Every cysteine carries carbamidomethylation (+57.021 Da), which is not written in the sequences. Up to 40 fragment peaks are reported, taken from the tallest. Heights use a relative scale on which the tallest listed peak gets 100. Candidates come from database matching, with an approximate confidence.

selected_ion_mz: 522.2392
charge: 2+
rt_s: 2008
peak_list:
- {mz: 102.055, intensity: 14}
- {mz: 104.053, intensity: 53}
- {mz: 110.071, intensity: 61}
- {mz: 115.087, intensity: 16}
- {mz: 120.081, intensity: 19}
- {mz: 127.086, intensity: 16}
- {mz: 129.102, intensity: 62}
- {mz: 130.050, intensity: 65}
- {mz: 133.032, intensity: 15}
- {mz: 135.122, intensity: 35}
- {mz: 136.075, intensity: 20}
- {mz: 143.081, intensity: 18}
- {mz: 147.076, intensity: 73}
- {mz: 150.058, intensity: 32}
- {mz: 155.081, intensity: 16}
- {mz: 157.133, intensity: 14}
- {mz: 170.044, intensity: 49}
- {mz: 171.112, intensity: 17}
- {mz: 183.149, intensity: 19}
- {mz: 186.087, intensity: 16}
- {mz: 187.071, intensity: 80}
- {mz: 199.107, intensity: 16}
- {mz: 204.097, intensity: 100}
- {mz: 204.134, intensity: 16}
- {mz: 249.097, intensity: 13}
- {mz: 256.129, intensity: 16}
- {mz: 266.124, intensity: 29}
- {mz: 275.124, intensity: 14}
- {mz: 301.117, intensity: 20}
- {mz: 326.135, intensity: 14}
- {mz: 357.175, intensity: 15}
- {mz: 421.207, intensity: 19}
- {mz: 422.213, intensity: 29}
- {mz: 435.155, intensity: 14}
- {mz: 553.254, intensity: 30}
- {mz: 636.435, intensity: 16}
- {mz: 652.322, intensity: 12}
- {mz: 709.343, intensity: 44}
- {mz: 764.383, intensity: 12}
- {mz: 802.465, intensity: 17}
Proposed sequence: HQGVMVGMGQ
Certainty: almost certain, 99%
Next best: none in contention
Modified residues: none; Formula: C42H70N14O13S2; Calculated mass: 1042.4688 Da; Mass error: -4.8 ppm; Matched intensity: 52%; Backbone bonds with an ion: 7 of 9; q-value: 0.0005; Precursor neutral mass: 1042.464 Da; Termini: one end was not made by the enzyme
Explained peaks: y2 (204.097), y2-NH3 (187.071), y1 (147.076), y1-NH3 (130.050), H immonium (110.071), M immonium (104.053), b7 (709.343), b5 (553.254), b2 (266.124), b4 (422.213), y2-H2O (186.087), b2-NH3 (249.097), b6 (652.322)

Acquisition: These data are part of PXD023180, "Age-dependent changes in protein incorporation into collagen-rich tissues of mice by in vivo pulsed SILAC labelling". Material from Mus musculus was analysed. Sample conditions: treatment: pulsed SILAC heavy lysine diet. Cleaved with trypsin. Ions fragmented via HCD.